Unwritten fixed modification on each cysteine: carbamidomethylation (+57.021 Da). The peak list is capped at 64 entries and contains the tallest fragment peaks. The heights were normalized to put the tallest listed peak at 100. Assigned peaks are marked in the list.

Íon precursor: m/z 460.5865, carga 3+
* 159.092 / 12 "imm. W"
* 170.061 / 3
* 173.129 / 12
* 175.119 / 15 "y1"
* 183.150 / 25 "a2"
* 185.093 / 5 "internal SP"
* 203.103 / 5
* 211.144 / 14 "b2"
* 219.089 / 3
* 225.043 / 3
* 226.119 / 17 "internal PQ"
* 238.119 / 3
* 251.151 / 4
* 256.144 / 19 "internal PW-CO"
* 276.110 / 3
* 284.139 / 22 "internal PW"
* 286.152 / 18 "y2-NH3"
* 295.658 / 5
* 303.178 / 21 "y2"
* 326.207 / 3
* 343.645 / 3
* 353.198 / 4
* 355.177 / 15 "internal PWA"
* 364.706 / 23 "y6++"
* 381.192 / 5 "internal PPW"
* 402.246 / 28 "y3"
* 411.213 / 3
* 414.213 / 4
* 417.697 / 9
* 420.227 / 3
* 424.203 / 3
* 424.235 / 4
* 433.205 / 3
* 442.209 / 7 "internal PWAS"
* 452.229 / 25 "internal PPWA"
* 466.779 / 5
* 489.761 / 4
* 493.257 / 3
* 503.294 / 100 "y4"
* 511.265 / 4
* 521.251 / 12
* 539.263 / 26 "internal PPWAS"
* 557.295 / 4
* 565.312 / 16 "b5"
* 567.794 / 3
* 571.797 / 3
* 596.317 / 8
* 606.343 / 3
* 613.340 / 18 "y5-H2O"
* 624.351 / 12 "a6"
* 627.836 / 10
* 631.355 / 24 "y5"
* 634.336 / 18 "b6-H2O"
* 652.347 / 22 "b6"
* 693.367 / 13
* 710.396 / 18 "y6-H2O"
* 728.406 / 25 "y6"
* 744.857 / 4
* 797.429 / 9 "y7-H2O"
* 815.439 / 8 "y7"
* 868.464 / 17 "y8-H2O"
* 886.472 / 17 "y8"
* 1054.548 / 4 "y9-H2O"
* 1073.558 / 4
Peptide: LPPWASPQTVQR - 0.99
PTMs: none | Chemical formula: C63H98N18O17 | Mass error: +1.4 ppm | Intensity explained: 79% | Precursor neutral mass: 1378.738 Da

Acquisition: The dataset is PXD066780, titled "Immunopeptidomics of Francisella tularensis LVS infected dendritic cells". Sample preparation did not include digestion with a protease. Spectra were acquired on Q Exactive.